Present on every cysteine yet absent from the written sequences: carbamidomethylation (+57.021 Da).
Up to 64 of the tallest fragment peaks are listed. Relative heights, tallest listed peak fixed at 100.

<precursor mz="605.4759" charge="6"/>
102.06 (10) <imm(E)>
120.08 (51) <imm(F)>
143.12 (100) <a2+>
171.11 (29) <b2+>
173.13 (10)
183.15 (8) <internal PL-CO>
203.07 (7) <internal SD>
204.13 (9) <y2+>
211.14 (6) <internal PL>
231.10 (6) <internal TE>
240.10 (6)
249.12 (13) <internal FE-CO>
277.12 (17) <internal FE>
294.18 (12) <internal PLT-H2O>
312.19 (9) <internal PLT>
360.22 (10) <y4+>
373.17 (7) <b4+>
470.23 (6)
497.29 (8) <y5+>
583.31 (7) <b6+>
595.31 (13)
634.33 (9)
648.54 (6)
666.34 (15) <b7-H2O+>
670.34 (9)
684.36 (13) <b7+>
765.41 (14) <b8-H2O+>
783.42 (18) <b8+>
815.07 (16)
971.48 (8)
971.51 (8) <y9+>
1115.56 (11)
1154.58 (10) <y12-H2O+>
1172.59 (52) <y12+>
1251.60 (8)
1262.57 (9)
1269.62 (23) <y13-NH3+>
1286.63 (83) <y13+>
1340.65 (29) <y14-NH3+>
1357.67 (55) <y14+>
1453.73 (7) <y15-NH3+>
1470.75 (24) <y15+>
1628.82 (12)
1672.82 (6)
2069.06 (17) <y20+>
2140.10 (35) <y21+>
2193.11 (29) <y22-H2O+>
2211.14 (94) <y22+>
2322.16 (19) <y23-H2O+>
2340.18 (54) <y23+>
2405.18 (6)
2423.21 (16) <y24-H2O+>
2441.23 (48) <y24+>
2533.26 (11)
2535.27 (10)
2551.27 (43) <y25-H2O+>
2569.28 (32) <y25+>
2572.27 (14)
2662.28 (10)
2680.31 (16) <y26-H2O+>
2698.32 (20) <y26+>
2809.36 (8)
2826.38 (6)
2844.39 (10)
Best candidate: GISDPLTVFEQTEAAAREEILANGGSLSHHHGVGK 99%
Modified residues: none
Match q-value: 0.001
Protein match: Alkyldihydroxyacetonephosphate synthase, peroxisomal (AGPS, O00116)
Protein positions: 587-621
Taxon: Homo sapiens
Residues whose order the peaks leave open: G1-I2, S3-D4, P5-L6, A16-I20, G24-S26, L27-H30, G32-V33, G34-K35

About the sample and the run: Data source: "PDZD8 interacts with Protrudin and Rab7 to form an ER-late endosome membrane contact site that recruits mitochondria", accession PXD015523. Organism(s): Homo sapiens. Conditions of this sample: strain: HCT116; material: cells; treatment: DSP crosslinking; extract: immunoprecipitation, on-bead tryptic digest. Proteins were subjected to digestion with trypsin. MS/MS acquired on Q Exactive Plus. Multiply charged fragments may be listed at their singly charged m/z, since the data were charge-deconvoluted.